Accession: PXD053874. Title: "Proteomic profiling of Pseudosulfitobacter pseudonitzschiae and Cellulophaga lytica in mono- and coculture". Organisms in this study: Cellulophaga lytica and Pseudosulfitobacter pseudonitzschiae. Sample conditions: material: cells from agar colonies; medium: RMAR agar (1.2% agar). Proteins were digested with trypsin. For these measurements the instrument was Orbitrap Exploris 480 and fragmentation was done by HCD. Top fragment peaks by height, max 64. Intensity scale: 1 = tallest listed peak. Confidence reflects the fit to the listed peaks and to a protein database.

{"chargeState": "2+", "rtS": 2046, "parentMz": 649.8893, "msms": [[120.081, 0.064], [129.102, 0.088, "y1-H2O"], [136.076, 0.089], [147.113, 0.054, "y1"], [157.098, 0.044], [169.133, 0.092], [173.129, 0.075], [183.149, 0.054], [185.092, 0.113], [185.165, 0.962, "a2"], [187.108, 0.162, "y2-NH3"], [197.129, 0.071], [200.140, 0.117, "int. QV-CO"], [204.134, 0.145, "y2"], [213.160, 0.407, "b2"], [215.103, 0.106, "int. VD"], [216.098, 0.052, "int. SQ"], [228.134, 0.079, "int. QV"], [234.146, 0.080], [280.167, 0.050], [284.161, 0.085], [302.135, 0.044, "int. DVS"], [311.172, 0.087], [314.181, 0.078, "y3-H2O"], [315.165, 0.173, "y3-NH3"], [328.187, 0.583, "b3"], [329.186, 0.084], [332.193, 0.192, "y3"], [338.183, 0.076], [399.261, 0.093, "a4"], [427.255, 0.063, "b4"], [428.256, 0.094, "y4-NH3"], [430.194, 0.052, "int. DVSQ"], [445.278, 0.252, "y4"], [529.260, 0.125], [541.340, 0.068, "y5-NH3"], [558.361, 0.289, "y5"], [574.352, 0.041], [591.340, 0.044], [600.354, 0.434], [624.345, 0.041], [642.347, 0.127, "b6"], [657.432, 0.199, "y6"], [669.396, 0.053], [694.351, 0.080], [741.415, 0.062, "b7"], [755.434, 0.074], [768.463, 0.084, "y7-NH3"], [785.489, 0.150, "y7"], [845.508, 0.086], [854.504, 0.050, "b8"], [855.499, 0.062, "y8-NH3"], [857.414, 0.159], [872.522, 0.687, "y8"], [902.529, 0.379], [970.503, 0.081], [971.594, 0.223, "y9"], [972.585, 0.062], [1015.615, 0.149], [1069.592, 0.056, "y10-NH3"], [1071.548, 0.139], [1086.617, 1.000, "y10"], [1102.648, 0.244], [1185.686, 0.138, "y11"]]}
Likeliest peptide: IVDVSQVLLQGK
Confidence: high
Mods: none
Monoisotopic mass: 1297.7606 Da
Error: +2.7 ppm
Matched intensity: 68%
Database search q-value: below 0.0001
Protein: Putative transcription regulator (Celly_3045, F0RDC0)
Residues: 109-120
Protein's organism: Cellulophaga lytica
Observed mass: 1297.764 Da